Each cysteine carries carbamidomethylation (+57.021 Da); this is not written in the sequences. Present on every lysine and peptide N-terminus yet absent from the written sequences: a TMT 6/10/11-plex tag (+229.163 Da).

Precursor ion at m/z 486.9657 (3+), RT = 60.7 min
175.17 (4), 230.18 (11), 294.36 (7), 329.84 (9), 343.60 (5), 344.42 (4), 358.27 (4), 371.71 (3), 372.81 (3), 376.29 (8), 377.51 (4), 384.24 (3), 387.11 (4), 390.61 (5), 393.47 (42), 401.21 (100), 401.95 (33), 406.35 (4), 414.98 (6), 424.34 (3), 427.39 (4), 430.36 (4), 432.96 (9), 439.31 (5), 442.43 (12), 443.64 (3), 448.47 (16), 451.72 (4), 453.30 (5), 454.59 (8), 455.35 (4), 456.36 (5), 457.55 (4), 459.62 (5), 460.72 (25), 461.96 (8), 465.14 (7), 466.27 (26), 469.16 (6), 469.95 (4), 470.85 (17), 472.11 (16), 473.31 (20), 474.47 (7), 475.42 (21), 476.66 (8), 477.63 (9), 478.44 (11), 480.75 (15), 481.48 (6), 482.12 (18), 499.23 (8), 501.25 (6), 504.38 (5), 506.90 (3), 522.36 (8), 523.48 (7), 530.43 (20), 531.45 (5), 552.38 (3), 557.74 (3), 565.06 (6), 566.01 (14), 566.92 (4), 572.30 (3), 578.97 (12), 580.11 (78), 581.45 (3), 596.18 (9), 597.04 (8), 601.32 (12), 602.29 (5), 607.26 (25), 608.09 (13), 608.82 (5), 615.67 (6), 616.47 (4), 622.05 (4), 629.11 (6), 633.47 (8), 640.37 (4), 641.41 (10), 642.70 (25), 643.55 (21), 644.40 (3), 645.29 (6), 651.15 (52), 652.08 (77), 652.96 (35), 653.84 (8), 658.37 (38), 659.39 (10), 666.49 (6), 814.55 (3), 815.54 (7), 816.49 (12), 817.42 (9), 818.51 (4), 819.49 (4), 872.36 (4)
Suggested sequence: KVDQGGLGAR, probability 99%
Modifications: only the fixed ones
Calculated mass: 1457.8720 Da
Mass error: +2.2 ppm
Intensity explained: 21%
Bonds covered: 7 of 9
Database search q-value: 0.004
Measured neutral mass: 1457.875 Da
Order not fixed by the main ion series: K1-D3
Labelled peaks:
175.17: y1
473.31: y5
530.43: y6
658.37: y7
329.84: y7²⁺
401.21: b3²⁺
522.36: b6²⁺
578.97: b7²⁺
607.26: b8²⁺
474.47: y5 M+1
531.45: y6 M+1
659.39: y7 M+1

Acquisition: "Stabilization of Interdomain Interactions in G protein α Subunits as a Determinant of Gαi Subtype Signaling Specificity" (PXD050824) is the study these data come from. Organism: Homo sapiens. The digestion used trypsin. MS instrument: Orbitrap Fusion | fragmentation: CID. The fragment scans are low resolution (about ±0.5 m/z).